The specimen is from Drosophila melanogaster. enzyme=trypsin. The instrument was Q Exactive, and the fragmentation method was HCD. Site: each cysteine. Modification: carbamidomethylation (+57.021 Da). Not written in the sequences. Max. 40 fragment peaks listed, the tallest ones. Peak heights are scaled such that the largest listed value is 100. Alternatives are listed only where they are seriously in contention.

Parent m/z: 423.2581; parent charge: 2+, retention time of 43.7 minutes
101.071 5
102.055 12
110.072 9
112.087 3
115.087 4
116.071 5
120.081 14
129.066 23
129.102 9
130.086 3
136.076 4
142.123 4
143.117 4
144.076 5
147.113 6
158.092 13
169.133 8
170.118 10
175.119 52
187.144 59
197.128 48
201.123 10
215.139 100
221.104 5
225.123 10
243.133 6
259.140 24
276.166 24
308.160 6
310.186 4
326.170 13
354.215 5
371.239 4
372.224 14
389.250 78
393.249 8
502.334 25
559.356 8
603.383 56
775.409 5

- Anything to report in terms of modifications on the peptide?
  No, none to report.

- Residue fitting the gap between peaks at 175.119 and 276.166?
  Observed 101.047, residue mass 101.048, matched to threonine (T).

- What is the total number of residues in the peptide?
  7 amino acid residues.

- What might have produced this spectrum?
  EITILTR
Match confidence: high

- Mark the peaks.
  {"a2": 215.139, "y3": 389.250, "y5": 603.383, "y1": 175.119, "y4": 502.334, "y2": 276.166, "y2-NH3": 259.140, "y3-NH3": 372.224, "b3-H2O": 326.170, "y1-NH3": 158.092, "a1": 102.055, "b2-H2O": 225.123, "b2": 243.133, "y3-H2O": 371.239, "imm. R-NH3": 112.087}

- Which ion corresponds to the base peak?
  The ion at m/z 215.139 is a2, corresponding to the first 2 residues (EI), charge 1+, minus CO.

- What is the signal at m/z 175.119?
  mz=175.119; ion=y1; description=the last residue (R), charge 1+